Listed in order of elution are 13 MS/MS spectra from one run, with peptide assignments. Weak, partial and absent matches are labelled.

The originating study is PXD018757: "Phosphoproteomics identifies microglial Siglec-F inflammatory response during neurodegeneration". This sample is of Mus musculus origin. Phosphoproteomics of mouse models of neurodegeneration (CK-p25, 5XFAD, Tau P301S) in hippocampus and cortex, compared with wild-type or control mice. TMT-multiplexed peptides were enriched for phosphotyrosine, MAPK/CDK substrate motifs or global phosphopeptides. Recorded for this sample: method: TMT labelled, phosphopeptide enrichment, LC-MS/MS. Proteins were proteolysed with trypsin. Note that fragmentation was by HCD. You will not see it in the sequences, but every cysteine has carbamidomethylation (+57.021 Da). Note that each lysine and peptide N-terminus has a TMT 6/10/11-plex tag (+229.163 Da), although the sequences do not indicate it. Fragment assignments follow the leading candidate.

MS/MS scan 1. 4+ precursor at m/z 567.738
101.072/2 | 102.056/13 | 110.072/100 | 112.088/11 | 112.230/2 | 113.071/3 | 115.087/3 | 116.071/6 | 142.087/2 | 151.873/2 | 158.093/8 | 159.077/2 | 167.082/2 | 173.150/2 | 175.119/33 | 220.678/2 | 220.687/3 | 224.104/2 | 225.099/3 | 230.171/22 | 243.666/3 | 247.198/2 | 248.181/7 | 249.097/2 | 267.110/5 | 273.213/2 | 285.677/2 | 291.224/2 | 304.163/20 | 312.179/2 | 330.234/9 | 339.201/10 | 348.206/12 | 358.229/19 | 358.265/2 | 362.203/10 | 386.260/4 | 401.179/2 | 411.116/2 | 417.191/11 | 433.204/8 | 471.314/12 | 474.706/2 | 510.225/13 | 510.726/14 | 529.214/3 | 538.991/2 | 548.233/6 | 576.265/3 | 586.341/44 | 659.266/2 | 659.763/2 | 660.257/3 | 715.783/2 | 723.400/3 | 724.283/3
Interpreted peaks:
m/z 101.072: imm Q
m/z 102.056: imm E
m/z 110.072: imm H
m/z 112.088: imm R-NH3
m/z 158.093: y1-NH3
m/z 175.119: y1
m/z 230.171: cleaved tag
m/z 249.097: internal HE-H2O
m/z 267.110: internal HE
m/z 304.163: y2
m/z 330.234: a1
m/z 358.229: b1
m/z 362.203: b4++
m/z 401.179: internal DRE
m/z 417.191: y6++
m/z 433.204: y3
m/z 471.314: b2
m/z 474.706: y7++
m/z 510.225: b6++
m/z 510.726: b6++ 13C
m/z 548.233: y4
m/z 576.265: b8-H3PO4++
m/z 586.341: b3
m/z 659.266: y5-H2O
m/z 659.763: y11-H3PO4++
m/z 723.400: b4
m/z 724.283: y12-H3PO4++
Candidates, best first:
* QLDHES(+79.97)DDADREDEER | 99%

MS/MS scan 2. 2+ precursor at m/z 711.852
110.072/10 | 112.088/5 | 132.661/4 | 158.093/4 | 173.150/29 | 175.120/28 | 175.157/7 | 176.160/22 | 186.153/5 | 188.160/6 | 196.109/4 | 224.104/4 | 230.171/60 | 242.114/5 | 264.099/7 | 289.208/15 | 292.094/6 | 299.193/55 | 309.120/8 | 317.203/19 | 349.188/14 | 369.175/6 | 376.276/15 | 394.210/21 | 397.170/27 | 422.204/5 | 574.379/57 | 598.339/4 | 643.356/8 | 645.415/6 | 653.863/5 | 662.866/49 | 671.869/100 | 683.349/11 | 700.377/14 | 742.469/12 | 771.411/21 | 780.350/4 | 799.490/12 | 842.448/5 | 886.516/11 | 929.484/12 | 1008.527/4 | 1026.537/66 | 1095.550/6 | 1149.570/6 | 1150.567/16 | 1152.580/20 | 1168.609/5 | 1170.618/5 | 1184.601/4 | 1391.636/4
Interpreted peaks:
m/z 112.088: imm R-NH3
m/z 158.093: y1-NH3
m/z 175.120: y1
m/z 224.104: internal GPS-H2O
m/z 230.171: cleaved tag
m/z 242.114: internal GPS
m/z 369.175: a1
m/z 397.170: b1
m/z 643.356: y7
m/z 662.866: precursor-H3PO4++
m/z 683.349: y8-NH3
m/z 700.377: y8
m/z 771.411: y9
m/z 780.350: b6
m/z 842.448: y10
m/z 929.484: y11
m/z 1008.527: y12-H2O
m/z 1026.537: y12
Candidates, best first:
* S(+79.97)PSAAGPSGGGLR | 99%

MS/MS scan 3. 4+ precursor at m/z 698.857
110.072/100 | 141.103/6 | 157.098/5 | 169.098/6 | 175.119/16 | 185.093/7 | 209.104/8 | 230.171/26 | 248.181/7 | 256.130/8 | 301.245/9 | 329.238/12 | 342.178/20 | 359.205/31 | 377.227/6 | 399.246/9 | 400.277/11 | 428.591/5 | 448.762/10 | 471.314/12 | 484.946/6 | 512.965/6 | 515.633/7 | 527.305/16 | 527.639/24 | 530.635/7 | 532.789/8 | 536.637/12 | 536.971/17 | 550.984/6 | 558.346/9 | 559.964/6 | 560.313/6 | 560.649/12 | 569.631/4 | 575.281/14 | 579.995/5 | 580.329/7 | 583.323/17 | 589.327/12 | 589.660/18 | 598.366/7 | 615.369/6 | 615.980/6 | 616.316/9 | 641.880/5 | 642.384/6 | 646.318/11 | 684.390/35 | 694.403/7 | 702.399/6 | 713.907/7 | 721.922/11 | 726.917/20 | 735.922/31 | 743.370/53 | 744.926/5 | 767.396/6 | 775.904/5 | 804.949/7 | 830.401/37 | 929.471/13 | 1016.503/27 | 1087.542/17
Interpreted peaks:
m/z 110.072: imm H
m/z 141.103: internal PA-CO
m/z 157.098: internal SP-CO
m/z 169.098: internal PA
m/z 175.119: y1
m/z 185.093: internal SP
m/z 209.104: internal HA
m/z 230.171: cleaved tag
m/z 256.130: internal SPA
m/z 301.245: a1
m/z 329.238: b1
m/z 342.178: y3-NH3
m/z 359.205: y3
m/z 400.277: b2
m/z 471.314: b3
m/z 558.346: b4
m/z 575.281: y5
m/z 598.366: b9-H3PO4++
m/z 615.369: b5
m/z 641.880: b10-H3PO4++
m/z 642.384: b10-H3PO4++ 13C
m/z 646.318: y6
m/z 684.390: b6-H3PO4
m/z 735.922: b12-H3PO4++
m/z 743.370: y7
m/z 775.904: b12-H2O++
m/z 830.401: y8
m/z 929.471: y9
m/z 1016.503: y10
m/z 1087.542: y11
Candidates, best first:
* VAASGS(+79.97)PGKSSTHASVSPASEPSR | 65%
* VAASGSPGKS(+79.97)STHASVSPASEPSR | 20%
* VAASGSPGKSST(+79.97)HASVSPASEPSR | 10%
* VAASGSPGKSS(+79.97)THASVSPASEPSR | 5%
The fragments leave the site open.

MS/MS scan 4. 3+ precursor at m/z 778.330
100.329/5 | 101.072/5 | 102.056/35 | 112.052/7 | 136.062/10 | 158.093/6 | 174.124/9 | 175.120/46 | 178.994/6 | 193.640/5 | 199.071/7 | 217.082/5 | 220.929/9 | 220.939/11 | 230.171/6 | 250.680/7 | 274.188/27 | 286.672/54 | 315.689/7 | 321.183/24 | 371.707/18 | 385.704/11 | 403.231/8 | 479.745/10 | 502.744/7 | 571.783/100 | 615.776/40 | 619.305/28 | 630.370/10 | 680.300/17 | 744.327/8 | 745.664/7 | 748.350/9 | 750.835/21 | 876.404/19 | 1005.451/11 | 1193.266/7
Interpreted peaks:
m/z 101.072: imm Q
m/z 102.056: imm E
m/z 158.093: y1-NH3
m/z 175.120: y1
m/z 193.640: b1++
m/z 199.071: internal ES-H2O
m/z 217.082: internal ES
m/z 230.171: cleaved tag
m/z 274.188: y2
m/z 286.672: b3++
m/z 321.183: b4-H3PO4++
m/z 385.704: b5-H3PO4++
m/z 403.231: y3
m/z 615.776: b9-H3PO4++
m/z 619.305: y5
m/z 680.300: b10-H3PO4++
m/z 744.327: b11-H3PO4++
m/z 745.664: precursor-H3PO4+++
m/z 748.350: y6
m/z 876.404: y7
m/z 1005.451: y8
Candidates, best first:
* RADS(+79.97)ESEEDEQESEEVR | 98%

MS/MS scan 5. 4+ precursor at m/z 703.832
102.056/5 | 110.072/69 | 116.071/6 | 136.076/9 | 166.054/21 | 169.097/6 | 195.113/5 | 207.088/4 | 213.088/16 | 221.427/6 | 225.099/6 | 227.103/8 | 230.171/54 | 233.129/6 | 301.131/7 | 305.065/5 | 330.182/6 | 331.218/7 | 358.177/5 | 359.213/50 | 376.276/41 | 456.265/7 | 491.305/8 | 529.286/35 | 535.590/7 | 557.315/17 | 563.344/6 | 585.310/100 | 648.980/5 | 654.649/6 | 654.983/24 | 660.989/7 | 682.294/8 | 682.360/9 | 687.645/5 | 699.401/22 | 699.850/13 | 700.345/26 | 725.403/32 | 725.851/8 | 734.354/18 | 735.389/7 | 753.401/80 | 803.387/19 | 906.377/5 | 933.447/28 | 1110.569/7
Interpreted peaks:
m/z 102.056: imm E
m/z 110.072: imm H
m/z 136.076: imm Y
m/z 169.097: internal PA
m/z 195.113: internal PP
m/z 227.103: internal PE
m/z 230.171: cleaved tag
m/z 301.131: internal YH
m/z 305.065: internal HS(+79.97)
m/z 331.218: a1
m/z 358.177: internal PPY
m/z 359.213: b1
m/z 376.276: y1
m/z 456.265: b2
m/z 491.305: y2
m/z 529.286: y7++
m/z 557.315: a3
m/z 585.310: b3
m/z 682.360: b4
m/z 699.401: y4
m/z 699.850: y10++
m/z 725.403: a5
m/z 734.354: y11-H3PO4++
m/z 735.389: b5-H2O
m/z 753.401: b5
m/z 1110.569: b8
Candidates, best first:
* EPEPAPPYHS(+79.97)PEDSRDHADK | 99%

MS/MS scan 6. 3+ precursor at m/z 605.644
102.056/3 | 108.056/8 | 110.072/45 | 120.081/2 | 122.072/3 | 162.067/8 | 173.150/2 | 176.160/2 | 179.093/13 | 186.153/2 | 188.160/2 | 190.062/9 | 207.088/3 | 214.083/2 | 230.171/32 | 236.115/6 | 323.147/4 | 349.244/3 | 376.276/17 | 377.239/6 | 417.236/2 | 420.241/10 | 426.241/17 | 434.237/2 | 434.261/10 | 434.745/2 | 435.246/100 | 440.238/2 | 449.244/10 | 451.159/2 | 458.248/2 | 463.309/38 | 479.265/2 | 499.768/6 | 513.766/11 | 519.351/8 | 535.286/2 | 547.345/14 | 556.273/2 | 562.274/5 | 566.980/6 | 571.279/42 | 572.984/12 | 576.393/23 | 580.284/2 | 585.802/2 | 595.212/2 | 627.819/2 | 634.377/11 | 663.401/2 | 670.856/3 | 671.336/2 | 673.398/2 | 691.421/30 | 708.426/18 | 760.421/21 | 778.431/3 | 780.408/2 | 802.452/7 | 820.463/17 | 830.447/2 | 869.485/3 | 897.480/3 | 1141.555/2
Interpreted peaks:
m/z 102.056: imm E
m/z 110.072: imm H
m/z 120.081: imm F
m/z 230.171: cleaved tag
m/z 349.244: a1
m/z 376.276: y1
m/z 377.239: b1
m/z 434.261: b2
m/z 449.244: b7-H3PO4++
m/z 463.309: y2
m/z 479.265: y6++
m/z 513.766: b8-H3PO4++
m/z 519.351: a3
m/z 547.345: b3
m/z 571.279: b9-H3PO4++
m/z 572.984: precursor-H3PO4+++
m/z 576.393: y3
m/z 585.802: y9-H3PO4++
m/z 627.819: b10-H3PO4++
m/z 634.377: b4
m/z 670.856: y11-H3PO4++
m/z 671.336: b11-H3PO4++
m/z 691.421: y4
m/z 760.421: b6-H3PO4
m/z 802.452: y5-H2O
m/z 820.463: y5
m/z 897.480: b7-H3PO4
m/z 1141.555: b9-H3PO4
Candidates, best first:
* FGISGS(+79.97)HEDLSK | 65%
* FGIS(+79.97)GSHEDLSK | 35%
The fragments leave the site open.

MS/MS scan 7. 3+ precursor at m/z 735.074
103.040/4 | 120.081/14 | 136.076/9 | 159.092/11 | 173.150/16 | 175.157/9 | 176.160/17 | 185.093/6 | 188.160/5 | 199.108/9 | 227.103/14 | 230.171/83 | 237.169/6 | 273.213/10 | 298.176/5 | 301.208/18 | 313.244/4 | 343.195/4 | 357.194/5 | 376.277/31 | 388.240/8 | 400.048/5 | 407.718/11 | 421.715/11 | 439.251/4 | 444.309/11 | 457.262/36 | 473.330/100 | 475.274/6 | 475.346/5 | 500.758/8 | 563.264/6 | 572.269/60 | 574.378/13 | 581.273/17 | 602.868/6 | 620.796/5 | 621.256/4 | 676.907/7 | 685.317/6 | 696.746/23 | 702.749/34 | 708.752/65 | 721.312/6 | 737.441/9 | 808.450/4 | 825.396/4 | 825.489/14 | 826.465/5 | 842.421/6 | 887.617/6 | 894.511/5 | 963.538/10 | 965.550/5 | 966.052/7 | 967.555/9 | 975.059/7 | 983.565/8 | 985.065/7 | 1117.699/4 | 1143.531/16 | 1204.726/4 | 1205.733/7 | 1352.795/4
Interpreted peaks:
m/z 120.081: imm F
m/z 230.171: cleaved tag
m/z 237.169: y2++
m/z 273.213: a1
m/z 298.176: internal PSL
m/z 301.208: b1
m/z 376.277: y1
m/z 388.240: b2
m/z 444.309: y4++
m/z 457.262: b3-H3PO4
m/z 473.330: y2
m/z 602.868: y7++
m/z 721.312: b5-H2O
m/z 887.617: y4
m/z 1117.699: y6
m/z 1204.726: y7
Candidates, best first:
* ASS(+79.97)PSLFSTEGKPK | 70%
* ASSPS(+79.97)LFSTEGKPK | 25%
The fragments leave the site open.

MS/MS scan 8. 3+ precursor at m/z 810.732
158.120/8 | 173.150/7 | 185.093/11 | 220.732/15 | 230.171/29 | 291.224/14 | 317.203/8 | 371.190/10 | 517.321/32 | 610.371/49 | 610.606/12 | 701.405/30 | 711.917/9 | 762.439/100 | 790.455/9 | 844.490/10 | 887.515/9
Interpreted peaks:
m/z 230.171: cleaved tag
m/z 317.203: b1
m/z 517.321: b3
m/z 610.371: y5
m/z 701.405: b5
m/z 790.455: y7-H3PO4
m/z 887.515: y8-H3PO4
Candidates, best first:
* SLSPSPDSSTAADPPT(+79.97)PPQLR | 85%

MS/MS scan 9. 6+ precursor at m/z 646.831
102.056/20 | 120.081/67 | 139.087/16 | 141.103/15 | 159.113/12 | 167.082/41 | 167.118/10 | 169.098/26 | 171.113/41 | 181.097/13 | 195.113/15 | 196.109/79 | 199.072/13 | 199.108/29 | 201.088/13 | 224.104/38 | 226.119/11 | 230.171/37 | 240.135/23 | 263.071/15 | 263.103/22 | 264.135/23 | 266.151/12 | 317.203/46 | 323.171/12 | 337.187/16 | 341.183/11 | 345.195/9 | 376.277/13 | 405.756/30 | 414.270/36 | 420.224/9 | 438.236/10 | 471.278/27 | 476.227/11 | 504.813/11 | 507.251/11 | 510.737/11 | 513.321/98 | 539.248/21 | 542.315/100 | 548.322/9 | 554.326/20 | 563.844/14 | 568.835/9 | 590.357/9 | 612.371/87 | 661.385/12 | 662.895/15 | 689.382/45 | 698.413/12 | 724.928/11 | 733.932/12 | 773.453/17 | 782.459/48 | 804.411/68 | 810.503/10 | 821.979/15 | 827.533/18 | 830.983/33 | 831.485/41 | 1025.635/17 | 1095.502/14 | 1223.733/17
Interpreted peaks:
m/z 102.056: imm E
m/z 120.081: imm F
m/z 141.103: internal PA-CO
m/z 167.118: internal PP-CO
m/z 169.098: internal PA
m/z 171.113: internal TP-CO
m/z 181.097: internal TP-H2O
m/z 195.113: internal PP
m/z 199.108: internal TP
m/z 201.088: internal AE
m/z 226.119: internal PGA
m/z 230.171: cleaved tag
m/z 240.135: internal PAA
m/z 263.071: internal DM(+15.99)
m/z 263.103: internal FD
m/z 266.151: internal PPA
m/z 317.203: b1
m/z 337.187: internal PPAA
m/z 341.183: internal PAAT
m/z 376.277: y1
m/z 405.756: y5-NH3++
m/z 414.270: y5++
m/z 438.236: internal PPAAT
m/z 471.278: b3
m/z 513.321: y7++
m/z 542.315: b4
m/z 554.326: y14+++
m/z 563.844: y8++
m/z 612.371: y9++
m/z 661.385: a5
m/z 662.895: y10++
m/z 689.382: b5
m/z 698.413: y11++
m/z 724.928: y12-H2O++
m/z 733.932: y12++
m/z 773.453: y13-H2O++
m/z 782.459: y13++
m/z 804.411: b6
m/z 810.503: y5-NH3
m/z 821.979: y14-H2O++
m/z 827.533: y5
m/z 830.983: y14++
m/z 831.485: y14++ 13C
m/z 1025.635: y7
m/z 1095.502: b9
m/z 1223.733: y9
Candidates, best first:
* SPGAFDM(+15.99)SGVGGSLAESVGS(+79.97)PPPAATPTPTPPTRK | 40%
* SPGAFDM(+15.99)S(+79.97)GVGGSLAESVGSPPPAATPTPTPPTRK | 25%
* SPGAFDM(+15.99)SGVGGS(+79.97)LAESVGSPPPAATPTPTPPTRK | 15%
* SPGAFDM(+15.99)SGVGGSLAES(+79.97)VGSPPPAATPTPTPPTRK | 10%
The fragments leave the site open.

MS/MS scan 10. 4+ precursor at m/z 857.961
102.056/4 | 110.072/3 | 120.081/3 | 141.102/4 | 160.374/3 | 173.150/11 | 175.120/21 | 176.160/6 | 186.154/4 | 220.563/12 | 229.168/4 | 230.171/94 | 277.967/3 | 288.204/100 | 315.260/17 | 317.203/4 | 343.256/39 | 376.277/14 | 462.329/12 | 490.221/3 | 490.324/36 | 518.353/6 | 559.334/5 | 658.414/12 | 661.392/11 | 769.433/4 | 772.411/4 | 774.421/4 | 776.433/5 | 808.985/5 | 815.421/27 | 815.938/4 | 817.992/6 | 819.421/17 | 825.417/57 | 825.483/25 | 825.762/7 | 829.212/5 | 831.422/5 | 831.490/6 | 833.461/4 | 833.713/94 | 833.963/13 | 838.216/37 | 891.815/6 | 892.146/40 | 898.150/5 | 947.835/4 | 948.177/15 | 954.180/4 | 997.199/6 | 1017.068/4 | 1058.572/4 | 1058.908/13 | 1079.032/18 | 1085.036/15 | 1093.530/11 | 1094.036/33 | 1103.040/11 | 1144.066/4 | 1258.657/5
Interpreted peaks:
m/z 102.056: imm E
m/z 120.081: imm F
m/z 230.171: cleaved tag
m/z 315.260: a1
m/z 343.256: b1
m/z 376.277: y1
m/z 462.329: a2
m/z 490.324: b2
m/z 518.353: y3
m/z 658.414: b4
m/z 661.392: y8++
m/z 769.433: y10++
m/z 776.433: y5
m/z 833.461: precursor-H3PO4++++
Candidates, best first:
* LFPAPPEKS(+79.97)QEETDSTKEEAAK | 80%
* LFPAPPEKSQEET(+79.97)DSTKEEAAK | 5%
The fragments leave the site open.

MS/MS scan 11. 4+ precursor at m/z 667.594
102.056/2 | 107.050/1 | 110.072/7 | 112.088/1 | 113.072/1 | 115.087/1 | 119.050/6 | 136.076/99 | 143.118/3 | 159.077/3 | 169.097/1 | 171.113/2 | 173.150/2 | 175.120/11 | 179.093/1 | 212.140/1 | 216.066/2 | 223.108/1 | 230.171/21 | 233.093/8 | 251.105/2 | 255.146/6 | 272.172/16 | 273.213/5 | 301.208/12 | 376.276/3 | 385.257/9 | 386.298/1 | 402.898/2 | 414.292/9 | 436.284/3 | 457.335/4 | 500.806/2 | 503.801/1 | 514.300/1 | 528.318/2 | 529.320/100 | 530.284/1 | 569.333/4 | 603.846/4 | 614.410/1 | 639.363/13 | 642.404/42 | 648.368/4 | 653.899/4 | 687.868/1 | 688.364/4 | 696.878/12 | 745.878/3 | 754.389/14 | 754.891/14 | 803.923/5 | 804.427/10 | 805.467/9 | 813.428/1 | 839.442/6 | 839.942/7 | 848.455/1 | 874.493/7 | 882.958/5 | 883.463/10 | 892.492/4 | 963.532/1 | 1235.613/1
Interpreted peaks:
m/z 102.056: imm E
m/z 110.072: imm H
m/z 112.088: imm R-NH3
m/z 136.076: imm Y
m/z 143.118: internal AV-CO
m/z 159.077: internal SA
m/z 171.113: internal AV
m/z 175.120: y1
m/z 223.108: internal YS-CO
m/z 230.171: cleaved tag
m/z 233.093: internal YS-H2O
m/z 251.105: internal YS
m/z 255.146: y2-NH3
m/z 272.172: y2
m/z 273.213: a1
m/z 301.208: b1
m/z 385.257: y3
m/z 386.298: a2
m/z 414.292: b2
m/z 436.284: y5++
m/z 500.806: y6++
m/z 514.300: y4
m/z 529.320: b3
m/z 569.333: y7++
m/z 603.846: y8-H3PO4++
m/z 614.410: a4
m/z 639.363: y9-H3PO4++
m/z 642.404: b4
m/z 696.878: y10-H3PO4++
m/z 754.389: y11-H3PO4++
m/z 754.891: y11-H3PO4++ 13C
m/z 803.923: y12-H3PO4++
m/z 804.427: y12-H3PO4++ 13C
m/z 805.467: b5
m/z 839.442: y13-H3PO4++
m/z 839.942: y13-H3PO4++ 13C
m/z 874.493: b6-H2O
m/z 882.958: y14-H3PO4++
m/z 883.463: y14-H3PO4++ 13C
m/z 892.492: b6
m/z 963.532: b7
Candidates, best first:
* ALDIYSAVDDAS(+79.97)HEKELPR | 99%

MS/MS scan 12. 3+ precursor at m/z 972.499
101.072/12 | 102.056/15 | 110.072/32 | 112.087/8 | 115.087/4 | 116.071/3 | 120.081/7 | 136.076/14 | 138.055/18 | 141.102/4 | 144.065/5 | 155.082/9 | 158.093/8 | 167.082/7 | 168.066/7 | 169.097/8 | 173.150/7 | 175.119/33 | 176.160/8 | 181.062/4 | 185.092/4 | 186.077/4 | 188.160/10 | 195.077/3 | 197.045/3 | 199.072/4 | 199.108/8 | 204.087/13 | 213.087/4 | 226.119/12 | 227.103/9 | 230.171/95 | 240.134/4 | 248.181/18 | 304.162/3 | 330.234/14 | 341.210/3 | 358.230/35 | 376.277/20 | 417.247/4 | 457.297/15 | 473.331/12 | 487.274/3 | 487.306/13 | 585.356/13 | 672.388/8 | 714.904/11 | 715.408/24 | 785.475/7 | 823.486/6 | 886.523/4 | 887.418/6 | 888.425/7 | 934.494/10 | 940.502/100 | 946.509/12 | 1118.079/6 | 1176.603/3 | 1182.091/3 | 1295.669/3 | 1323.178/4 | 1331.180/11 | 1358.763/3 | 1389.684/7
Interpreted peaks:
m/z 101.072: imm Q
m/z 102.056: imm E
m/z 112.087: imm R-NH3
m/z 158.093: y1-NH3
m/z 175.119: y1
m/z 230.171: cleaved tag
m/z 304.162: y2
m/z 330.234: a1
m/z 358.230: b1
m/z 417.247: y3
m/z 457.297: b2
m/z 585.356: b3
m/z 672.388: b4
m/z 714.904: y11-H3PO4++
m/z 785.475: b5
m/z 886.523: b6
m/z 887.418: y8-H3PO4
m/z 888.425: y8-H3PO4 13C
m/z 1389.684: b10
Candidates, best first:
* QVQSLTCEVDALKGTNES(+79.97)LER | 60%
* QVQSLTCEVDALKGT(+79.97)NESLER | 40%
The fragments leave the site open.

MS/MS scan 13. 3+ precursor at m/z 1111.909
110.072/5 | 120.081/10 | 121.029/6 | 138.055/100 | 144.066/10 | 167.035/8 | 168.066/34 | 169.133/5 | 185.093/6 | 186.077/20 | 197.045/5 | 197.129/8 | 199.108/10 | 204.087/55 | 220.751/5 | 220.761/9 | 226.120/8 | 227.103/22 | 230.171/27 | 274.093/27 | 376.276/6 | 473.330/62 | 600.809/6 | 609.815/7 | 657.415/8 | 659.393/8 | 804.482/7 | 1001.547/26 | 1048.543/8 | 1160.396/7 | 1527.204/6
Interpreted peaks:
m/z 120.081: imm F
m/z 230.171: cleaved tag
m/z 376.276: y1
m/z 473.330: y2
m/z 657.415: b4
m/z 659.393: y4
m/z 804.482: b5
m/z 1001.547: y8
m/z 1048.543: b7
Candidates, best first:
* LSLNFEDS(+79.97)TLSTATTLESIPSSAGEPK | 45%
* LSLNFEDST(+79.97)LSTATTLESIPSSAGEPK | 20%
* LSLNFEDSTLSTATTLES(+79.97)IPSSAGEPK | 5%
* LSLNFEDSTLS(+79.97)TATTLESIPSSAGEPK | 5%
The fragments leave the site open.